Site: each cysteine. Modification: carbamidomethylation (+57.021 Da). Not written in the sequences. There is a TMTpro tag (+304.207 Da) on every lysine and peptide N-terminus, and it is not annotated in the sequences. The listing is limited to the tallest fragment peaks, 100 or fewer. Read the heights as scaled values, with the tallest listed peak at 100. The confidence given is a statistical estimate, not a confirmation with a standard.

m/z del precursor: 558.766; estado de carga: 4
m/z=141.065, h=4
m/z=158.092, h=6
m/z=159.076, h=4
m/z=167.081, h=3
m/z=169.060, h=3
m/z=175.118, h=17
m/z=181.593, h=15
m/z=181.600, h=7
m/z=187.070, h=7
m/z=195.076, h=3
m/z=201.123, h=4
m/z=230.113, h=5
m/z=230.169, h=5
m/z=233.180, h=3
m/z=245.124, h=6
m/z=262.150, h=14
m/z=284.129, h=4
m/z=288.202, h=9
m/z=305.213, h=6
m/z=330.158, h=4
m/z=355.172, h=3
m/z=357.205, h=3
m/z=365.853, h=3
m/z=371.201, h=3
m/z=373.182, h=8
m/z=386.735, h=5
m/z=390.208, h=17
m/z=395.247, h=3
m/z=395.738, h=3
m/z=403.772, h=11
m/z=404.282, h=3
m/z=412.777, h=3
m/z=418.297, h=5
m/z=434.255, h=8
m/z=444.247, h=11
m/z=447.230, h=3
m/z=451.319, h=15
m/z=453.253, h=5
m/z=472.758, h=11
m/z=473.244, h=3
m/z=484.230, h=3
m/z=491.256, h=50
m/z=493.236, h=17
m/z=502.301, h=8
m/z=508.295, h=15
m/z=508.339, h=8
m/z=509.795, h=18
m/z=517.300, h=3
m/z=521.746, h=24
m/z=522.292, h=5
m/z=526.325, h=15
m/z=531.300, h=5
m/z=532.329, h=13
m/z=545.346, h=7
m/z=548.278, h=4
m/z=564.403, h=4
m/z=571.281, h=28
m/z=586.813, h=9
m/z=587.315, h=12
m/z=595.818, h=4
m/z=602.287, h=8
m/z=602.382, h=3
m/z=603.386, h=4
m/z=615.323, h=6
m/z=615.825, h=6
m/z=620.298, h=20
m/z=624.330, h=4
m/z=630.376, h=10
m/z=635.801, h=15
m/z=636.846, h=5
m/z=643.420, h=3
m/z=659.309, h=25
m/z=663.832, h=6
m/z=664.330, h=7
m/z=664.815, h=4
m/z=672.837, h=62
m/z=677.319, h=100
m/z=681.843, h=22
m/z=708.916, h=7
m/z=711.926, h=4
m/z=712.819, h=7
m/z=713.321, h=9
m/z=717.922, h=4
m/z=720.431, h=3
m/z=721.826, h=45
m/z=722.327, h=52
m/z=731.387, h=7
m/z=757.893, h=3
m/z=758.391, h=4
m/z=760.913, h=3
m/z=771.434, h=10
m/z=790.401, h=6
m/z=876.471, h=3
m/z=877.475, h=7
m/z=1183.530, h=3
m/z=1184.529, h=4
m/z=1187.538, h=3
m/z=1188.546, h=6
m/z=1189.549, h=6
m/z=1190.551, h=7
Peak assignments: 175.118 (y1 +R), 262.150 (y2 +S), 390.208 (y3 +Q), 491.256 (y4 +T), 620.298 (y5 +E), 677.319 (y6 +G), 790.401 (y7 +L), 1190.551 (y11), 418.297 (b1 +L), 371.201 (b3(2+) +RS(ph)), 493.236 (b5(2+) +ED), 521.746 (b6(2+) +G), 571.281 (b7(2+) +V), 635.801 (b8(2+) +E), 721.826 (b10(2+) +GD), 158.092 (y1-NH3), 245.124 (y2-NH3), 373.182 (y3-NH3), 473.244 (y4-H2O), 602.287 (y5-H2O), 659.309 (y6-H2O), 330.158 (y6-H2O(2+)), 643.420 (b3-H3PO4), 386.735 (b4-H3PO4(2+)), 444.247 (b5-H3PO4(2+)), 484.230 (b5-H2O(2+)), 472.758 (b6-H3PO4(2+)), 522.292 (b7-H3PO4(2+)), 586.813 (b8-H3PO4(2+)), 615.323 (b9-H3PO4(2+)), 672.837 (b10-H3PO4(2+)), 712.819 (b10-H2O(2+)), 757.893 (b12-H3PO4(2+)), 159.076 (int(EG-CO)), 169.060 (int(EG-H2O)), 187.070 (int(EG)), 230.113 (int(TQ)), 305.213 (whole tag), 587.315 (b8-H3PO4(2+) isotope), 615.825 (b9-H3PO4(2+) isotope), 713.321 (b10-H2O(2+) isotope), 722.327 (b10(2+) isotope), 758.391 (b12-H3PO4(2+) isotope)
ID: LRS(ph)EDGVEGDLGETQSR - near certain, 99%
Calculated mass: 2231.0392 Da
Bond coverage: 13 of 16
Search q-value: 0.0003
Stretches of unproven order: R2-S3, E4-D5, G9-D10

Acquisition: The specimen is from Mus musculus. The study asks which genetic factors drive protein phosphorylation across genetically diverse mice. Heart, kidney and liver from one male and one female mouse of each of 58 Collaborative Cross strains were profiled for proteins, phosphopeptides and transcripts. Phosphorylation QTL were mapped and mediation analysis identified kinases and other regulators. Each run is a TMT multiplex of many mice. The sample: strain: Collaborative Cross strains (mixed in multiplex); material: heart; treatment: fasted 6 hours; extract: Fe-NTA phosphopeptide enrichment; multiplexed samples: male and female mice of 58 Collaborative Cross strains plus pooled reference. Proteins were cut into peptides with trypsin. Tandem mass spectra were obtained by HCD.